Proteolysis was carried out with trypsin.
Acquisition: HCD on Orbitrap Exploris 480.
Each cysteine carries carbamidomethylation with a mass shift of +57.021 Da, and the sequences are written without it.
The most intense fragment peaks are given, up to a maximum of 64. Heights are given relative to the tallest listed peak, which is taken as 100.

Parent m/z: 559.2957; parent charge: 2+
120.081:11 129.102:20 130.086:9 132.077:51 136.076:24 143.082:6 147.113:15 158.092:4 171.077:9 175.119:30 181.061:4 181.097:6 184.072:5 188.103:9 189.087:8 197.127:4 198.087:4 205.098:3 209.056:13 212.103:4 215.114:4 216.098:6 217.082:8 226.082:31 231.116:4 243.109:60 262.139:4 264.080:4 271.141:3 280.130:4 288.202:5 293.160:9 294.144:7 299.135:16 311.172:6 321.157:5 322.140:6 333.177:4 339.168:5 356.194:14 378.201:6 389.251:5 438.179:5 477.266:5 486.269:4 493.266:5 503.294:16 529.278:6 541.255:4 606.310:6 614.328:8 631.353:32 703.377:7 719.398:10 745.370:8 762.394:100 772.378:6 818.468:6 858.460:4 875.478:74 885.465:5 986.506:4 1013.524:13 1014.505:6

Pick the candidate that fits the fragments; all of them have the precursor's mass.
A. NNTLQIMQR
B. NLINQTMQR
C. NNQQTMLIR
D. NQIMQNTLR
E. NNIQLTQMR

D: NQIMQNTLR. How many b and y ions match? 1 for A, 1 for B, 2 for C, 9 for D and 1 for E.

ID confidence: 0.99
Peak annotations:
  762.39 y6
  875.48 y7
  243.11 b2
  631.35 y5
  226.08 b2-17
  175.12 y1
  503.29 y4
  356.19 b3
  188.10 int(NT-28)
  745.37 y6-17
  614.33 y5-17
  216.10 int(NT)
  288.20 y2
  493.27 y8-18^2
  339.17 b3-17
  389.25 y3
  486.27 y4-17
  986.51 y8-17
  215.11 a2
  158.09 y1-17
  198.09 int(NT-18)